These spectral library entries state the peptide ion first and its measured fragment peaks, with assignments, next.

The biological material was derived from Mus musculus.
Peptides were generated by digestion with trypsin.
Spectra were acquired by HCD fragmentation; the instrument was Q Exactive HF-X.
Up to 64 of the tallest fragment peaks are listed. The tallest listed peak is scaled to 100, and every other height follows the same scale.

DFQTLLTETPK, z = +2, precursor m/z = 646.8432
235.108(100) a2
120.081(86) imm. F
129.102(71) y1-H2O
136.076(66)
244.166(64) y2
341.219(60)
688.389(49) y6
902.521(46) y8
101.072(45) imm. Q
110.072(40)
575.304(36) y5
102.056(33) imm. E
801.471(30) y7
215.140(29)
147.113(28) y1
215.715(26)
263.103(24) b2
345.213(23) y3
229.118(23)
791.402(22)
175.119(21)
474.197(21) b4-H2O
280.130(20)
201.124(20)
639.420(19)
657.824(19)
104.053(19)
159.076(19)
183.150(18)
1030.588(18) y9
227.176(17)
169.134(16)
350.717(16)
564.817(16)
199.072(15)
391.161(15) b3
685.361(15)
187.144(14)
506.786(14) y9-H2O²⁺
200.139(14)
298.140(14)
197.128(14)
199.181(13)
385.734(13)
155.081(13)
244.092(13)
187.071(13)
159.092(12)
867.415(12)
243.134(12)
303.912(12)
790.888(12)
1049.365(12)
159.113(12)
704.358(12)
611.827(11)
211.144(11)
770.456(11)
499.299(11)
603.372(11)
215.741(11)
252.134(11)
629.328(11)
226.155(11) y2-H2O
Conf.: very strong, 99%

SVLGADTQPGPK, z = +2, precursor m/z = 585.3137
870.432(100) y9
159.113(81) a2
187.108(76) b2
557.306(74)
926.424(72)
710.347(65)
129.103(51) y1-H2O
398.242(50) y4
102.056(50)
983.514(47) y10
595.321(46)
448.252(39)
839.391(37)
175.120(35)
115.051(32)
565.310(32)
742.375(31) y7
694.353(28)
303.922(26)
244.094(26) int. GAD
217.082(25)
136.076(25)
813.411(21) y8
171.113(21)
456.258(20)
627.349(18) y6
199.072(18)
110.072(18)
187.072(18)
492.262(17) y10²⁺
361.222(16)
288.204(16)
402.247(16)
253.093(15)
823.401(14)
696.353(13)
147.113(12) y1
487.289(11)
924.440(11)
120.081(11)
130.050(11)
814.394(10)
227.067(10)
575.769(10)
328.113(9)
960.463(9)
245.076(9)
313.116(8)
439.146(8)
242.150(8) int. LGA
512.263(8)
908.411(8)
576.762(8)
916.415(8)
357.181(8)
255.171(7)
310.104(7)
331.125(7)
231.098(7)
817.362(7)
303.964(7)
101.071(7) imm. Q
226.082(6)
672.329(6)
Conf.: very strong, 99%